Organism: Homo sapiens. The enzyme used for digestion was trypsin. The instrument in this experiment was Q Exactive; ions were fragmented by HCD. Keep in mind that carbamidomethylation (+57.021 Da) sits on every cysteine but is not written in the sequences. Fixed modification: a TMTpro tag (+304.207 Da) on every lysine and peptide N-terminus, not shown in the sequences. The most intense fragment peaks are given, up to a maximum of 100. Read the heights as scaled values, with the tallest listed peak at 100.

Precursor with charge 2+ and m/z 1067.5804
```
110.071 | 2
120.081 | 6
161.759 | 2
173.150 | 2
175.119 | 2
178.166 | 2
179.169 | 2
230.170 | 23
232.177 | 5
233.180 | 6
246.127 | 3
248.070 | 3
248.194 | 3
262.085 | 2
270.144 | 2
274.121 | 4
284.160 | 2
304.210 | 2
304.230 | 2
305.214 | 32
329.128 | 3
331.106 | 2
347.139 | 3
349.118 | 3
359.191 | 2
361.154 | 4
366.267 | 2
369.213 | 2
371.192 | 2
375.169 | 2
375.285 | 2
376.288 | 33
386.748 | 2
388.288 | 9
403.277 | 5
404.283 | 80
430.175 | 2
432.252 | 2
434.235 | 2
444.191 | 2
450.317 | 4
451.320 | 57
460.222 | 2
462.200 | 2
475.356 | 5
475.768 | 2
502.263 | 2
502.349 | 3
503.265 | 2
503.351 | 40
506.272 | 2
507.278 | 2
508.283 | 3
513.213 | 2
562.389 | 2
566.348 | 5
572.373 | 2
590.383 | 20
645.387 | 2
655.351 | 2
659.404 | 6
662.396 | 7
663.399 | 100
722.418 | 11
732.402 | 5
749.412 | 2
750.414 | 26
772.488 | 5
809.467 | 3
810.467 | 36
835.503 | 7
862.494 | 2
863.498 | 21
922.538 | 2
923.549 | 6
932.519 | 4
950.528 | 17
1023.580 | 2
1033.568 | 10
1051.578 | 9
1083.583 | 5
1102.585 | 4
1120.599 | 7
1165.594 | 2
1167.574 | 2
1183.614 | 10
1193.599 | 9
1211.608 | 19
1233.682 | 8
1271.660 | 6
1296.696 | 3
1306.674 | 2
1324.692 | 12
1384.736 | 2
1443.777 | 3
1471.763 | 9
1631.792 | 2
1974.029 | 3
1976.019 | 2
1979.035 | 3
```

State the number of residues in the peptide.
The peptide is 13 residues long.

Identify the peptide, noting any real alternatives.
VVSCLSTCIFPDK
Conf.: very high, 99%
Also possible: n/a

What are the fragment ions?
120.08	immonium F
246.13	int. CL-CO
248.07	int. SC
262.09	int. TC
274.12	int. CL
305.21	intact tag
329.13	int. VSC-H2O
331.11	int. STC-H2O
347.14	int. VSC
349.12	int. STC
361.15	int. SCL
375.17	int. TCI
376.29	a1
404.28	b1
451.32	y1
460.22	int. VSCL
462.20	int. CLST
475.36	a2
503.35	b2
562.39	a3
566.35	y2
572.37	b3-H2O
590.38	b3
645.39	y3-H2O
663.40	y3
722.42	a4
732.40	b4-H2O
750.41	b4
810.47	y4
835.50	a5
863.50	b5
922.54	a6
923.55	y5
932.52	b6-H2O
950.53	b6
1023.58	a7
1033.57	b7-H2O
1051.58	b7
1083.58	y6
1183.61	a8
1193.60	b8-H2O
1211.61	b8
1271.66	y8
1296.70	a9
1306.67	b9-H2O
1324.69	b9
1384.74	y9
1471.76	b10

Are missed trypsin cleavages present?
Zero missed sites.

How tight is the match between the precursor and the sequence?
Compared with the calculated m/z (1067.5802), the error amounts to +0.1 ppm.